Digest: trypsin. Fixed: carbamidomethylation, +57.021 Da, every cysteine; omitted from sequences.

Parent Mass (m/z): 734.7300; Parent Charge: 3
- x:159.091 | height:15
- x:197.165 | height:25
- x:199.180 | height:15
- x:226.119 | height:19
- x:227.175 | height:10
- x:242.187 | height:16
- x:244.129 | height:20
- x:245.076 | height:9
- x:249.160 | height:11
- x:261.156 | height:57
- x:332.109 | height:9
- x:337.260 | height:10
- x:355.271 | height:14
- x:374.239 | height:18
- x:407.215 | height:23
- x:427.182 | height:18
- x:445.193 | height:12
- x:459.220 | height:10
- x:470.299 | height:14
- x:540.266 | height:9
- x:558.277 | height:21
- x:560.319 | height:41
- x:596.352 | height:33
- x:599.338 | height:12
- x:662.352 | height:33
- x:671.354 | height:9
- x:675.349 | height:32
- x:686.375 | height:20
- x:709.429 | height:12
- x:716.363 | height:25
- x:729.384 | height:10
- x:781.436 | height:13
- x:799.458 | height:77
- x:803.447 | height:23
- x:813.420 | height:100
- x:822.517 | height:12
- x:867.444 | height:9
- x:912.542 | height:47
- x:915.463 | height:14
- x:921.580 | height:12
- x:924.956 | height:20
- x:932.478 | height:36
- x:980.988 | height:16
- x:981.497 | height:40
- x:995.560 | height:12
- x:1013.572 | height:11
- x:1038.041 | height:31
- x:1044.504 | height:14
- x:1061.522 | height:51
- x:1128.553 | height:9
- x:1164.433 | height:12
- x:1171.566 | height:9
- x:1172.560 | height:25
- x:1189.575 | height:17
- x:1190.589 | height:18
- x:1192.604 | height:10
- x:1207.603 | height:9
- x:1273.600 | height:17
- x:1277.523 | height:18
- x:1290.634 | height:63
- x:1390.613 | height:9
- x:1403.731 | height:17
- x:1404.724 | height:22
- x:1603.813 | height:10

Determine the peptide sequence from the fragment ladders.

Precursor: m/z 734.7300; charge: 3+; neutral mass: 2201.168 Da.

Reading the y ions from the C-terminus, with water plus a proton (19.018) as the start:
y2 261.156: +242.138 = a gap that could be E + L/I, or K + N
y3 374.239: +113.083 = L/I
y4 560.319: +186.080 = W
y5 675.349: +115.030 = D
y6 803.447: +128.098 = K
y7 932.478: +129.031 = E
y8 1061.522: +129.044 = E
y9 1189.575: +128.053 = Q
y10 1290.634: +101.059 = T
y11 1403.731: +113.097 = L/I
Spacing between the final y ion and MH+: 798.44 = an unassigned stretch

The b ions, taken from the N-terminus, build up from a proton (1.007):
b2 242.187: +241.180 = a gap that could be K + L/I
b3 355.271: +113.084 = L/I
b4 470.299: +115.028 = D
b5 599.338: +129.039 = E
b6 686.375: +87.037 = S
b7 799.458: +113.083 = L/I
b8 912.542: +113.084 = L/I
b9 1013.572: +101.030 = T

Result: (241.180 Da)LDESLLTQEEKDWL(242.138 Da), incomplete where a mass is shown. L = Leu or Ile.

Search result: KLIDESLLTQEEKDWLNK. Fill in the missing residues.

241.180 Da is KL, whose residues add up to 241.179.
242.138 Da is NK, whose residues add up to 242.138.
The whole peptide comes to 2201.158 Da, against 2201.168 measured.

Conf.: very strong, 99%
Assigned peaks: 813.420 [b14-17^2], 799.458 [b7], 1290.634 [y10], 261.156 [y2], 1061.522 [y8], 912.542 [b8], 560.319 [y4], 932.478 [y7], 675.349 [y5], 1172.560 [y9-17], 803.447 [y6], 1404.724 [y11 isotope], 686.375 [b6], 244.129 [y2-17], 374.239 [y3], 1189.575 [y9], 1273.600 [y10-17], 1403.731 [y11], 242.187 [b2], 980.988 [y16^2], 199.180 [int(LI-28)], 159.091 [imm(W)], 470.299 [b4], 915.463 [y7-17], 355.271 [b3], 1044.504 [y8-17], 781.436 [b7-18], 445.193 [int(IDES)], 995.560 [b9-18], 599.338 [b5], 1013.572 [b9], 1603.813 [y13], 337.260 [b3-18], 227.175 [int(LI)], 332.109 [int(DES)], 245.076 [int(DE)], 1171.566 [y9-18]